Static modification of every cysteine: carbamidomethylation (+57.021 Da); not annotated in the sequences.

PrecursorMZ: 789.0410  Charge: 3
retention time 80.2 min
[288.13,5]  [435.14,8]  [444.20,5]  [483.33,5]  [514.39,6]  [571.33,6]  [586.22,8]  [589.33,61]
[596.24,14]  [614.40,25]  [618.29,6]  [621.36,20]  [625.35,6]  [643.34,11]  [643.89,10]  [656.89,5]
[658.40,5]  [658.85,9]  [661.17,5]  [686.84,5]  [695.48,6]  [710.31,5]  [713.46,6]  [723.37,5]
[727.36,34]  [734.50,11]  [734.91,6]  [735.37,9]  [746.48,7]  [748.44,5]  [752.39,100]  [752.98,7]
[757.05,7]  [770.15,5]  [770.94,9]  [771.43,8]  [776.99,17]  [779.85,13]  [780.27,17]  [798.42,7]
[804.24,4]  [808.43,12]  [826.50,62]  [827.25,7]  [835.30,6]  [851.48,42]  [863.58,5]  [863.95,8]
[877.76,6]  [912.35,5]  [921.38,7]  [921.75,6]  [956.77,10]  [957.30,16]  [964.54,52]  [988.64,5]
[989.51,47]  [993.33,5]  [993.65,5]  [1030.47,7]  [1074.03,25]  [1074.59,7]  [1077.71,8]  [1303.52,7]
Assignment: FASFASSESNDKTGTTLPDYVK
Est. probability: 0.90
Alternative assignments: none found
Formula: C104H157N25O38; Precursor error: -4.6 ppm; Explained intensity: 12%; Bonds covered: 7 of 21; Protein match: Histidine kinase/HSP90-like ATPase domain-containing protein (AB1Y20_002618, A0AB34JB56); Residues: 520-541; Measured neutral mass: 2364.101 Da
Peak annotations:
1074.03  y20++
621.36  y5+
957.30  y18++
734.50  y6+
435.14  b4-H2O+
1030.47  y19++
770.15  y14++
686.84  b13++
288.13  b3-H2O+
993.65  y9+

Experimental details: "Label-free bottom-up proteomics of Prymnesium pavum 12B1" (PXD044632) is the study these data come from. The sample analysed here came from Prymnesium parvum. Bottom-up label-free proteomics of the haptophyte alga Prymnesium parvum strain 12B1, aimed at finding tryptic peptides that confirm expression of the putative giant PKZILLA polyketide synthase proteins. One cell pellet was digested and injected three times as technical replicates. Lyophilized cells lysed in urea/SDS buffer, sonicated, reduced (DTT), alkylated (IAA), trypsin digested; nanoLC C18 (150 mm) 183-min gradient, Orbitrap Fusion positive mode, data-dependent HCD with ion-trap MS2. Sample details: strain: 12B1; material: lyophilized cell pellet; extract: tryptic peptides (urea/SDS lysate). Digested with trypsin. How were the spectra acquired? On Orbitrap Fusion, using CID. MS2 resolution: low (0.5 m/z tolerance).